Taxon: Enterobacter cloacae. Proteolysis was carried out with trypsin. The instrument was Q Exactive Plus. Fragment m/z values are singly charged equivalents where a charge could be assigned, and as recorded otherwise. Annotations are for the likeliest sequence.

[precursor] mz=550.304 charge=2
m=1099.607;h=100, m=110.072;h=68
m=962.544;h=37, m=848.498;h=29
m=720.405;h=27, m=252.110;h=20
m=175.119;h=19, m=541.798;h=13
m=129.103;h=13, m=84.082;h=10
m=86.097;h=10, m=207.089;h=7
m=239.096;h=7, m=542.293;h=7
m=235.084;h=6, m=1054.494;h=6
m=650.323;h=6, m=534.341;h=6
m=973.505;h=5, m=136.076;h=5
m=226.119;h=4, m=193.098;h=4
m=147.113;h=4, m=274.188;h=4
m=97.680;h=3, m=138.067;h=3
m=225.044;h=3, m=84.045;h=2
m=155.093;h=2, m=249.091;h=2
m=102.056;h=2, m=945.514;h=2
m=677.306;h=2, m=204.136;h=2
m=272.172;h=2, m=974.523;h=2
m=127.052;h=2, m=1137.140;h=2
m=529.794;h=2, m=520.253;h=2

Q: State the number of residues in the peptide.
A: 9 amino acid residues.

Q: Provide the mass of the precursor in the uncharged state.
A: Neutral mass: 1098.593 Da; formula: (m/z − 1.00728) × 2.

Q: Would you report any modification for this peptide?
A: The answer is no.

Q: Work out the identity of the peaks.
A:
175.119,y(1) +R
534.341,y(4) +FVL
720.405,y(6) +GE
848.498,y(7) +K
962.544,y(8) +N
252.110,b(2) +HN
945.514,y(8)-NH3
235.084,b(2)-NH3
1099.607,p
84.045,imm. E-H2O
84.082,imm. K-NH3
86.097,imm. L/I
102.056,imm. E
110.072,imm. H

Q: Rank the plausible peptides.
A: HNKGEFVLR
Conf.: very strong

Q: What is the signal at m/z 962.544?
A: It is y(8) at m/z 962.544: the last 8 residues (NKGEFVLR), charge 1+.

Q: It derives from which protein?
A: Glutamate--tRNA ligase (gltX, A0A4Q2EBA6), residues 32 to 40 (other genes whose proteins hold it: 1).

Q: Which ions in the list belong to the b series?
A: b2.